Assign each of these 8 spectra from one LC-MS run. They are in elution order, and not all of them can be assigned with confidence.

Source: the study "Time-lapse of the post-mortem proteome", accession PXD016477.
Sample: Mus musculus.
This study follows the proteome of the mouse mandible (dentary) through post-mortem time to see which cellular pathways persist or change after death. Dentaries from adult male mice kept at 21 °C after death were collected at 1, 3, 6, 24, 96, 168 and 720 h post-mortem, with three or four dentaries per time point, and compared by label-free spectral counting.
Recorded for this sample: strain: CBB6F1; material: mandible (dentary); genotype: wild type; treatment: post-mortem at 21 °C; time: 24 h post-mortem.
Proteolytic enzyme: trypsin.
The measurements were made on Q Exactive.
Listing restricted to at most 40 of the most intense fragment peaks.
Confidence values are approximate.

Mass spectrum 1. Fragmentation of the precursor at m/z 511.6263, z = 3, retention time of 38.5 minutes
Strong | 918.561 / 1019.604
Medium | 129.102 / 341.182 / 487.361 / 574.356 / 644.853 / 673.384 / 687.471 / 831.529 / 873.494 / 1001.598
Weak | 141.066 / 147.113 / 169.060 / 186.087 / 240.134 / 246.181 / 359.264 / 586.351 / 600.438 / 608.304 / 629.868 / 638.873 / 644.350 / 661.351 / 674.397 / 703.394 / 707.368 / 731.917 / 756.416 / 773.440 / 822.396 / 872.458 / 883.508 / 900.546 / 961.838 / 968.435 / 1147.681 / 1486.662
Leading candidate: ANAEKTSGSSIKIVK - 99%
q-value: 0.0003
From protein: ATP synthase F(1) complex subunit epsilon, mitochondrial (Atp5f1e, P56382)
Taxon: Mus musculus
Precursor neutral mass: 1531.857 Da
Residues the ladder does not order: A1-N2, G8-S9
What each peak is: y1 147.113, y2 246.181, y3 359.264, y4 487.361, y5 600.438, y6 687.471, y8 831.529, y9 918.561, y10 1019.604, y11²⁺ 574.356, y12²⁺ 638.873, y13²⁺ 674.397, b2 186.087, b13²⁺ 644.350, y1-H2O 129.102, y9-H2O 900.546, y10-H2O 1001.598, y12-H2O²⁺ 629.868, b2-NH3 169.060

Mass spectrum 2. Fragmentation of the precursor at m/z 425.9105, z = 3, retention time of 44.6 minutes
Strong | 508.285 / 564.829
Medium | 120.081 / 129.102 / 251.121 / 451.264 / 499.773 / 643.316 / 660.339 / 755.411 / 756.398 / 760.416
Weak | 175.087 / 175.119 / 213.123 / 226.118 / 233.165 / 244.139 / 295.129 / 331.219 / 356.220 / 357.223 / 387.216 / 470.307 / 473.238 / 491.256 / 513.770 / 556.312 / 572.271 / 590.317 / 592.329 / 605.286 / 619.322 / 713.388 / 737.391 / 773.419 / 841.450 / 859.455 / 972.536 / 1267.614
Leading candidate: FLNKLAEERR - 99%
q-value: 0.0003
From protein: Matrin-3 (Matr3, Q8K310)
Taxon: Mus musculus
Precursor neutral mass: 1274.710 Da
Residues the ladder does not order: A6-E8
What each peak is: y1 175.119, y2 331.219, y5 660.339, y6 773.419, y6²⁺ 387.216, y7²⁺ 451.264, y8²⁺ 508.285, y9²⁺ 564.829, y5-NH3 643.316, y6-H2O 755.411, y6-NH3 756.398, y8-NH3²⁺ 499.773, y9-NH3²⁺ 556.312, a2 233.165, immonium F 120.081

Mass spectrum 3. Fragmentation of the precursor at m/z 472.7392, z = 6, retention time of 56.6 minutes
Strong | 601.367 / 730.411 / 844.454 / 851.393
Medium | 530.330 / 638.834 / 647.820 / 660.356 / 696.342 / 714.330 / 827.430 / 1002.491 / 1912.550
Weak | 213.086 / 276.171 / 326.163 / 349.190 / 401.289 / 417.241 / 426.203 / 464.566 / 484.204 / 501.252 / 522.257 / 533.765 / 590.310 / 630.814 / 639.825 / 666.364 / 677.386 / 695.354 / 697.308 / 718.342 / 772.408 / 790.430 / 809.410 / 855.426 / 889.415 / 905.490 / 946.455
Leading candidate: FKLNYKPQEEYPDLSKHNNHMAK - 90%
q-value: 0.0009
From protein: Creatine kinase M-type (Ckm, P07310)
Taxon: Mus musculus
Precursor neutral mass: 2830.392 Da
Residues the ladder does not order: F1-K2, L3-Y5, K6-Y11, S15-K16, N18-H20, M21-K23
What each peak is: y3 349.190, y6 714.330, y7 851.393, y7²⁺ 426.203, y9²⁺ 533.765, y10²⁺ 590.310, y11²⁺ 647.820, y12²⁺ 696.342, y12³⁺ 464.566, b2 276.171, b5 666.364, y6-NH3 697.308, b10-NH3²⁺ 630.814, internal-PQEE 484.204

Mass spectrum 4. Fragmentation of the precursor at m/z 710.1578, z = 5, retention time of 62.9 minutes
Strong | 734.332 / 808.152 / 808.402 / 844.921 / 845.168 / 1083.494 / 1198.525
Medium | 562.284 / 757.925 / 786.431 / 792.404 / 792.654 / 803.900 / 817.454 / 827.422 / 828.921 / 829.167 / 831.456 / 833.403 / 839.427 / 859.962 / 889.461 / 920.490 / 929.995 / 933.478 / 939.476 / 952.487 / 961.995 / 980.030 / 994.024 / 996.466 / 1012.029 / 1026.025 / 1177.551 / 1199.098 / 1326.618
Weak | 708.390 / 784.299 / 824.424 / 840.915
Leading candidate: AVFPSIVGRPRHQGVM[+15.9949]VGMGQKDSYVGDEAQSK - 40% / AVFPSIVGRPRHQGVMVGM[+15.9949]GQKDSYVGDEAQSK - 20%
Precursor neutral mass: 3545.753 Da
What each peak is, taking the likeliest candidate: y5 562.284, y7 734.332, y8 833.403, y9 996.466, y10 1083.494, y11 1198.525, y12 1326.618

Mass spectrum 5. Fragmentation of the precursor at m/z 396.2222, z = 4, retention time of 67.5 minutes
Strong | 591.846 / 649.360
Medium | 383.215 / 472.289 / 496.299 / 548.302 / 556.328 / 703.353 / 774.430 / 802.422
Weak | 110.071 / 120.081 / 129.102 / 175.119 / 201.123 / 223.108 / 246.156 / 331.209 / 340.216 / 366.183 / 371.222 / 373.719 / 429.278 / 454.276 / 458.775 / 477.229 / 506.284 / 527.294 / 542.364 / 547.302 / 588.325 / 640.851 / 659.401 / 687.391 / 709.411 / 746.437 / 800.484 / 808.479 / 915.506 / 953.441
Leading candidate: NAVDAFRVNVIHAR - 99%
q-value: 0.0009
From protein: AP-2 complex subunit mu (Ap2m1, P84091)
Taxon: Mus musculus
Precursor neutral mass: 1580.860 Da
Residues the ladder does not order: N1-V3, F6-R7, N9-V10
What each peak is: y1 175.119, y2 246.156, y3 383.215, y4 496.299, y6 709.411, y7 808.479, y9²⁺ 556.328, y9³⁺ 371.222, y10²⁺ 591.846, y11²⁺ 649.360, y11-NH3²⁺ 640.851, immonium H 110.071, immonium F 120.081

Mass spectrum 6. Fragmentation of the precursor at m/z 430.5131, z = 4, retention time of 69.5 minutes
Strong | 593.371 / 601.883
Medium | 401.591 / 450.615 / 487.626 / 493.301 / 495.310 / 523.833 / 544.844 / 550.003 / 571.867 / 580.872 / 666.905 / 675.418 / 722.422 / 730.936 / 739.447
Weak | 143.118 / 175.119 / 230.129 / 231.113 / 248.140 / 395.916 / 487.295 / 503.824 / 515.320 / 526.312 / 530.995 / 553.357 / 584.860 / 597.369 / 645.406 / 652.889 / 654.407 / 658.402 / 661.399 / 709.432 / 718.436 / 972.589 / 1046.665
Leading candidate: AGLQFPVGRVHRLLR - 99%
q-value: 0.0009
Precursor neutral mass: 1718.023 Da
Residues the ladder does not order: G8-L14
What each peak is: y1 175.119, y8²⁺ 503.824, y9²⁺ 553.357, y10²⁺ 601.883, y10³⁺ 401.591, y11²⁺ 675.418, y11³⁺ 450.615, y12²⁺ 739.447, y12³⁺ 493.301, y13³⁺ 530.995, y14³⁺ 550.003, y8-NH3²⁺ 495.310, y9-NH3²⁺ 544.844, y10-NH3²⁺ 593.371, y11-NH3²⁺ 666.905, y12-NH3²⁺ 730.936

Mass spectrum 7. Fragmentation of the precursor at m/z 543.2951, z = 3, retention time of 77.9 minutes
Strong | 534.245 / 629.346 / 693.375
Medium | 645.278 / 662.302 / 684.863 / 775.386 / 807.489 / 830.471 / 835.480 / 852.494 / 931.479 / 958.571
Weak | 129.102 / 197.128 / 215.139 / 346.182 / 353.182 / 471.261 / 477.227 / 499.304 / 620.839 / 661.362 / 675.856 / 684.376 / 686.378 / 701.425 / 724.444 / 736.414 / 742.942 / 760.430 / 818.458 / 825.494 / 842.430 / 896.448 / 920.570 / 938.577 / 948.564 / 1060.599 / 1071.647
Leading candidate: ELQGLRGVLQGMNGR - 99%
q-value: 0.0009
From protein: EMILIN-1 (Emilin1, Q99K41)
Taxon: Mus musculus
Precursor neutral mass: 1626.863 Da
Residues the ladder does not order: E1-L2, G4-R6, G7-V8, N13-R15
What each peak is: y3 346.182, y4 477.227, y5 534.245, y6 662.302, y7 775.386, y9 931.479, y12²⁺ 629.346, y13²⁺ 693.375, y6-NH3 645.278, y12-NH3²⁺ 620.839, y13-NH3²⁺ 684.863, b3-H2O 353.182, b7-H2O 736.414, b8-H2O 835.480, b9-H2O 948.564, a2 215.139

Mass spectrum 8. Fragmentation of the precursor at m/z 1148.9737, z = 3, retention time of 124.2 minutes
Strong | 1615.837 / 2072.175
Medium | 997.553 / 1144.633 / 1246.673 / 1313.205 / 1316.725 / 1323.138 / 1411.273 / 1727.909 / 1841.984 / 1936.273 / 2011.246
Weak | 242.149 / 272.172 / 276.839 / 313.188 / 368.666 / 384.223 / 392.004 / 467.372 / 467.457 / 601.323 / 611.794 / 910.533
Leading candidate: LALQAQPVPDELVTKLLGNQATFSPIVTVEPR - 90%
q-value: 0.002
From protein: Ankyrin-1 (Ank1, Q02357)
Taxon: Mus musculus
Precursor neutral mass: 3443.899 Da
Residues the ladder does not order: L1-K15, G18-Q20, A21-T22, P25-V27, T28-E30, P31-R32
What each peak is: y2 272.172, y5 601.323, y8 910.533, y9 997.553, y10 1144.633, y12 1316.725, y15 1615.837, y17 1841.984, internal-LQ 242.149, internal-ALQ 313.188, internal-ALQA 384.223